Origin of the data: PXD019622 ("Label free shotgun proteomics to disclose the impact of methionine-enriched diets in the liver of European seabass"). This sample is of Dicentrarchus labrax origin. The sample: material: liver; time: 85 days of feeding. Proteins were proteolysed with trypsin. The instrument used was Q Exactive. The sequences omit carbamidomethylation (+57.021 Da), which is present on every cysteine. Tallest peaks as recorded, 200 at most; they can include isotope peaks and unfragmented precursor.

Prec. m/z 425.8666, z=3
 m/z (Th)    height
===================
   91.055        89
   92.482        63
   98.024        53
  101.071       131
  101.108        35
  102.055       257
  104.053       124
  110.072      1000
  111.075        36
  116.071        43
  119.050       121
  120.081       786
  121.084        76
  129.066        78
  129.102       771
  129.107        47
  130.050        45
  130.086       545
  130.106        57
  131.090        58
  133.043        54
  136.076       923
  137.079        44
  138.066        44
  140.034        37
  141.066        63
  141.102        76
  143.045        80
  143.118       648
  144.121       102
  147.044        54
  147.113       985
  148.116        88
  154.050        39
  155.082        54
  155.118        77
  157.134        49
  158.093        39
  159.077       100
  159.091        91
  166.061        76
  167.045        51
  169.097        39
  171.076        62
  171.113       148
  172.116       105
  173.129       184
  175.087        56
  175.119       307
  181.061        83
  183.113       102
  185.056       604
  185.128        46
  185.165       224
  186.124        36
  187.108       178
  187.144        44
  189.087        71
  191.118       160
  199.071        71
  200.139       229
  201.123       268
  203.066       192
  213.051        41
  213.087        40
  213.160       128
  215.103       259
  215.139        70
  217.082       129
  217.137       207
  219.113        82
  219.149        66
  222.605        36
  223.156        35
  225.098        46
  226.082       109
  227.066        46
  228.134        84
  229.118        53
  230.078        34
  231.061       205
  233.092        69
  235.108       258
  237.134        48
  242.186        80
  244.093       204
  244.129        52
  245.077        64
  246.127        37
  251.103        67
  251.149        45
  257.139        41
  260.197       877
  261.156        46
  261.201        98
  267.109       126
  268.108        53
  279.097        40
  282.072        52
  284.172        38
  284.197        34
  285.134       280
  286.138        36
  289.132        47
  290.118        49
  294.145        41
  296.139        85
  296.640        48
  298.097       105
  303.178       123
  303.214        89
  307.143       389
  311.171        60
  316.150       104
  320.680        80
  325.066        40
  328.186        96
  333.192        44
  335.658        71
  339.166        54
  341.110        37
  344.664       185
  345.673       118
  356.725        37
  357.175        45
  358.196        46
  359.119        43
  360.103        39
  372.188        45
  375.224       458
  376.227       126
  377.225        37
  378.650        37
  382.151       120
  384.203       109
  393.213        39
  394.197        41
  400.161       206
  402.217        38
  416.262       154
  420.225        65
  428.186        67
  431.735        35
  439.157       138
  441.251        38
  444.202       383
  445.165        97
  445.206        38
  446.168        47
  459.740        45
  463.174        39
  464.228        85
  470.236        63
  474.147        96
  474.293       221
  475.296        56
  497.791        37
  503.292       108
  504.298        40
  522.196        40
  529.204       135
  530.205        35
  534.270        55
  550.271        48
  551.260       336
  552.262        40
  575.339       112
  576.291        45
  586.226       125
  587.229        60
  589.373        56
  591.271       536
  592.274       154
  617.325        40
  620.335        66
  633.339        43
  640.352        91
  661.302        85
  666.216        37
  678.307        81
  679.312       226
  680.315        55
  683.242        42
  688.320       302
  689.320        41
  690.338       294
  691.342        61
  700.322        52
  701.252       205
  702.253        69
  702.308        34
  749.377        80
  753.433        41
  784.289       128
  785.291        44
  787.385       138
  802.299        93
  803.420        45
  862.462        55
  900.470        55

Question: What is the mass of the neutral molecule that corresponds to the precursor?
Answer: The expression (m/z − 1.00728) × 3 evaluates to 1274.578 Da.

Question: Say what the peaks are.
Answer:
imm. K 101.108
imm. E 102.055
imm. H 110.072
imm. H 13C 111.075
imm. F 120.081
imm. F 13C 121.084
y1-H2O 129.102
y1-NH3 130.086
y1-NH3 13C 131.090
y1 147.113
y1 13C 148.116
a2 235.108
y2-H2O 242.186
y2 260.197
y2 13C 261.201
int(DTV) 316.150
int(VDI) 328.186
y3-NH3 358.196
y3 375.224
y3 13C 376.227
b3-H2O 382.151
b3 400.161
int(HEGD) 439.157
y4 474.293
y4 13C 475.296
b4 529.204
b4 13C 530.205
y5 575.339
b5 586.226
b6-H2O 683.242
b6 701.252
b6 13C 702.253
b7-H2O 784.289
b7-H2O 13C 785.291
b7 802.299

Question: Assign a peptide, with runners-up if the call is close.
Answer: DFHEGDTVDIK (very strong)
Probably mixed in: DDENIVFHCK, 3+, precursor 426.19. Ions: b2 231.061, y2 307.143, b3 360.103, y3 444.202, b4 474.147, b5 587.229, y4 591.271, y5 690.338, y6 803.420